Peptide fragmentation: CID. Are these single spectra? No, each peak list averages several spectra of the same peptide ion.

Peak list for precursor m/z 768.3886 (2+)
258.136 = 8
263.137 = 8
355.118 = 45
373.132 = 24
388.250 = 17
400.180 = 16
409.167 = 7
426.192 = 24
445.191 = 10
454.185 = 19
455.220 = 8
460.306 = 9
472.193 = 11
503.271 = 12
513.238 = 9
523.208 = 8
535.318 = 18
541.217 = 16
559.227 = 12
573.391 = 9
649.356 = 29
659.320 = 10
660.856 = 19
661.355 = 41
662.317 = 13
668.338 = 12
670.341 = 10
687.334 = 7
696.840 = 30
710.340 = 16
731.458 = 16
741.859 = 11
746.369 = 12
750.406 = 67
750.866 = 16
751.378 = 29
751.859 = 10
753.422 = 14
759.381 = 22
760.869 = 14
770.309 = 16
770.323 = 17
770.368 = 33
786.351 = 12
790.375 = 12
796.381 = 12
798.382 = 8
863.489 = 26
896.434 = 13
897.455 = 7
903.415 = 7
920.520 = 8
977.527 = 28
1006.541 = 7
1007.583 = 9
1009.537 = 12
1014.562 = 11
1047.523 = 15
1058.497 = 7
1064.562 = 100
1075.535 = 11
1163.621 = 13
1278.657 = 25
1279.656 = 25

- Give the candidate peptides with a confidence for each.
  #1 EQDVSNLTNFIQK | 99%

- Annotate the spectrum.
  * 1064.56 = y9
* 750.41 = y6
* 355.12 = b3-18
* 649.36 = y5
* 977.53 = y8
* 863.49 = y7
* 1279.66 = y11 iso1
* 1278.66 = y11
* 373.13 = b3
* 759.38 = prec-18^2+
* 454.19 = b4-18
* 535.32 = y4
* 388.25 = y3
* 541.22 = b5-18
* 1047.52 = y9-17
* 1163.62 = y10
* 559.23 = b5
* 786.35 = b7
* 472.19 = b4
* 258.14 = y2-17

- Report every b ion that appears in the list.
  b3, b4, b5 and b7.

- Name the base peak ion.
  m/z 1064.562 is y9: the last 9 residues (SNLTNFIQK), charge 1+.